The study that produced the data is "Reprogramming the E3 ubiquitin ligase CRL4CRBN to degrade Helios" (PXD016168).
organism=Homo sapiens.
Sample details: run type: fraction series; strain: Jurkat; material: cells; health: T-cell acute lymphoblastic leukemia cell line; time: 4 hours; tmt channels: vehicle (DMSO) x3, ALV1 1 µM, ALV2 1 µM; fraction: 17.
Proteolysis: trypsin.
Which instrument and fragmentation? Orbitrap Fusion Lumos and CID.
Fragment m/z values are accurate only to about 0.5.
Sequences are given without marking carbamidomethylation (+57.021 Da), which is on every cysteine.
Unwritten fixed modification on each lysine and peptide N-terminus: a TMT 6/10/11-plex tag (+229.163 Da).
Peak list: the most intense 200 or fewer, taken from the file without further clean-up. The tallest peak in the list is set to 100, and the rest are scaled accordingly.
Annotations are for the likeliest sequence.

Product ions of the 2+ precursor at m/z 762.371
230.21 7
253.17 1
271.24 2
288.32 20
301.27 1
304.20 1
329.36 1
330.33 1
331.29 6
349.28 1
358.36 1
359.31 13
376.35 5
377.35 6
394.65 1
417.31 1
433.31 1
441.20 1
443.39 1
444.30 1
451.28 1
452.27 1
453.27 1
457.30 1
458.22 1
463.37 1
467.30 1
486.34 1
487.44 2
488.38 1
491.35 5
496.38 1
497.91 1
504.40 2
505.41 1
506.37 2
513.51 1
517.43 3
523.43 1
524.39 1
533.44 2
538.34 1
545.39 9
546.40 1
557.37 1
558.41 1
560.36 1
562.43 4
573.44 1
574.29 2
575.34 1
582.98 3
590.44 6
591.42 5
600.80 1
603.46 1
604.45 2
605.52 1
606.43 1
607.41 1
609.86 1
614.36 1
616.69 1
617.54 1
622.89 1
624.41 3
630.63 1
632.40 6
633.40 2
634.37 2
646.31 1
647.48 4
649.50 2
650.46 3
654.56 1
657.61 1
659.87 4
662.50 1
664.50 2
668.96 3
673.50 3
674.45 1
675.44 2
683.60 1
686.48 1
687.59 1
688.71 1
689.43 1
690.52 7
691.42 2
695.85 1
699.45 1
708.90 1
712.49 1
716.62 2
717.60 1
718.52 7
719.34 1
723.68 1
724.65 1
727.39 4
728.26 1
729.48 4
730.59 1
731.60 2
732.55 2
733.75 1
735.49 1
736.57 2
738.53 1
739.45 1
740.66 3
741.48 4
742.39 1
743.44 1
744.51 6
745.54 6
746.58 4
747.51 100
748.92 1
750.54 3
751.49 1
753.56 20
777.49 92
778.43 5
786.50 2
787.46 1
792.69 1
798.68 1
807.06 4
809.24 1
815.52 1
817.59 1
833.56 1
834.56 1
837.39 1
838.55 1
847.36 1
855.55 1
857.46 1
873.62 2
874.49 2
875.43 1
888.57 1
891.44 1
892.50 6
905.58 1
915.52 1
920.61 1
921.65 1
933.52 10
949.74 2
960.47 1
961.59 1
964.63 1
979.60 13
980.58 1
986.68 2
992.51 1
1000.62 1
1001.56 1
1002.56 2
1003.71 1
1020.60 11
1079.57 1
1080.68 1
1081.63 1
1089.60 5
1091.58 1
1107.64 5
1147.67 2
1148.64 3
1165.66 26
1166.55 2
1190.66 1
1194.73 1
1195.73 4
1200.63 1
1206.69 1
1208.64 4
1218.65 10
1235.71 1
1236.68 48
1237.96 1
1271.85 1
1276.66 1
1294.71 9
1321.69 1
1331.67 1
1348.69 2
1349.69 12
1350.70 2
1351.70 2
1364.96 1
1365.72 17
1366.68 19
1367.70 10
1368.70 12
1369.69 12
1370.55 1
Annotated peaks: 288.32 (y2+ +LR), 504.40 (y4+ +SE), 777.49 (y6+ +WS), 892.50 (y7+ +D), 979.60 (y8+ +S), 1165.66 (y9+ +W), 359.31 (b1+ +E), 545.39 (b2+ +W), 632.40 (b3+ +S), 747.51 (b4+ +D), 933.52 (b5+ +W), 1020.60 (b6+ +S), 1107.64 (b7+ +S), 1236.68 (b8+ +E), 1349.69 (b9+ +L), 271.24 (y2-NH3+), 487.44 (y4-NH3+), 1148.64 (y9-NH3+), 729.48 (b4-H2O+), 1002.56 (b6-H2O+), 1089.60 (b7-H2O+), 1218.65 (b8-H2O+), 331.29 (a1+), 517.43 (a2+), 604.45 (a3+), 1208.64 (a8+), 753.56 (prec-H2O++), 488.38 (y4-NH3+ 13C), 546.40 (b2+ 13C), 633.40 (b3+ 13C), 730.59 (b4-H2O+ 13C), 778.43 (y6+ 13C), 980.58 (y8+ 13C), 1003.71 (b6-H2O+ 13C), 1166.55 (y9+ 13C), 1350.70 (b9+ 13C)
Best hit: EWSDWSSELR
How sure: 99%
Other candidates: n/a
PTMs: only the fixed ones; Formula: C65[13C]4H99N16[15N]O22; Monoisotopic mass: 1522.7255 Da; Explained intensity: 58%; Bond coverage: 9 of 9; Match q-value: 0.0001; Source protein: E3 ubiquitin-protein ligase HERC2 (HERC2, O95714); Residues the ladder does not order: none